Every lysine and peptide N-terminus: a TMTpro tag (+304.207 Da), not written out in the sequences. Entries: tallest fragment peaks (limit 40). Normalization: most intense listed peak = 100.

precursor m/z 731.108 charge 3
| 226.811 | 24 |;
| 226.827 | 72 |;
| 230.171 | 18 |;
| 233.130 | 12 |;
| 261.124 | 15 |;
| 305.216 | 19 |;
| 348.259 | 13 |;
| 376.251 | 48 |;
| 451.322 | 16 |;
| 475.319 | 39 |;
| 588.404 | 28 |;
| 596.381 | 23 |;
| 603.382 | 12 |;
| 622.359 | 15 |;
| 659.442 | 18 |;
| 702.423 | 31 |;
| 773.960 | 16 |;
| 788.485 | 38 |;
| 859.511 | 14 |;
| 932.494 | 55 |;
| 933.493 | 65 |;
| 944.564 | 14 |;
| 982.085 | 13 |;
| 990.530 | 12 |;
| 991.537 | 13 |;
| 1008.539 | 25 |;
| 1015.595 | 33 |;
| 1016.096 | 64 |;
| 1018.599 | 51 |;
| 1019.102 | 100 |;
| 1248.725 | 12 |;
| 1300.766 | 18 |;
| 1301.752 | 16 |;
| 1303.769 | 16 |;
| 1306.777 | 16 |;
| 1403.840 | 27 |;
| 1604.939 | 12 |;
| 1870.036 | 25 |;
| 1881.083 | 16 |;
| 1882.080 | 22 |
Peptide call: AVLAEPDKNLLLMR
Assignment confidence: very strong
Modified residues: only the fixed ones
Elemental formula: C86[13C]14H173N21[15N]4O26S
Monoisotopic mass: 2190.3055 Da
Matched intensity: 29%
Source protein: Putative signal peptide protein (Bd2809, Q6MJG8)
Protein's organism: Bdellovibrio bacteriovorus
Residues whose order the peaks leave open: K8-N9, L10-R14
Annotation: [(305.216, "cleaved tag"), (348.259, "a1"), (376.251, "b1"), (475.319, "b2"), (588.404, "b3"), (596.381, "y7²⁺"), (659.442, "b4"), (702.423, "y9²⁺"), (773.960, "b9²⁺"), (788.485, "b5"), (1306.777, "y8"), (1403.840, "y9")]

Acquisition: The sample material stems from Bdellovibrio bacteriovorus HD100. The sample: strain: HD100 and K-12 MG1655; material: cell pellet; genotype: wild type; medium: Ca/HEPES buffer. Proteins were digested with trypsin. Recorded on Orbitrap Fusion Lumos.